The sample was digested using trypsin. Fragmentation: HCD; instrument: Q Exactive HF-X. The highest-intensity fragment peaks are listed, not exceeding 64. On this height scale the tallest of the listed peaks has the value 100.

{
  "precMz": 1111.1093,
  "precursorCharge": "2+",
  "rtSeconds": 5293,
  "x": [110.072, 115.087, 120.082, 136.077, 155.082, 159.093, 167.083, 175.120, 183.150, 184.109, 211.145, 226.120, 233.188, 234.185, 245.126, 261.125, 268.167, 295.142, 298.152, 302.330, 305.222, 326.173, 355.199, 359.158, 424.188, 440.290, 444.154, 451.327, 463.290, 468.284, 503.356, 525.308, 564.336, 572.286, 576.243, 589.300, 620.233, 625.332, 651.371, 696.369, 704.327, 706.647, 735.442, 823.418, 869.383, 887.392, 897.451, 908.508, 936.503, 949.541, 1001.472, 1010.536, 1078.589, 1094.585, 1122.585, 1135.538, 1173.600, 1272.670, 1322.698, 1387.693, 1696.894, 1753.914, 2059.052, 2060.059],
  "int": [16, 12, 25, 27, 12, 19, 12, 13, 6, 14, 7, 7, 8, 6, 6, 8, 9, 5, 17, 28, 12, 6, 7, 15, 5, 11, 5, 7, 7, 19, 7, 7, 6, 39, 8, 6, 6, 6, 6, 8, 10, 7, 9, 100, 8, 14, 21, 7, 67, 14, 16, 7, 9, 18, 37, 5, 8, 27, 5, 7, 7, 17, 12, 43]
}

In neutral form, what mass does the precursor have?
2220.204 Da [(m/z − 1.00728) × 2].

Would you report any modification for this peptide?
Yes - a TMTpro tag on the N-terminus.

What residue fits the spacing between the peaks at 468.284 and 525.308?
The residue mass of glycine (G) is 57.021, which matches the gap of 57.024.

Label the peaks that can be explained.
ion	m/z
y1 +R	175.12
y4 +FYS	572.29
y7 +PLD	897.45
y8 +I	1010.54
y9 +Y	1173.60
y10 +V	1272.67
y11 +D	1387.69
y14 +PIV	1696.89
y15 +G	1753.91
b1 +[TMTpro]-Y	468.28
b2 +G	525.31
b4 +PI	735.44
b6 +VD	949.54
y2-NH3	245.13
a1	440.29
int GPI	268.17
int PLD	326.17
imm F	120.08
imm Y	136.08

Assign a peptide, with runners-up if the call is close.
[TMTpro]-YGPIVDVYIPLDFYSR, 99%

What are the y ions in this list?
y1, y4, y7, y8, y9, y10, y11, y14 and y15.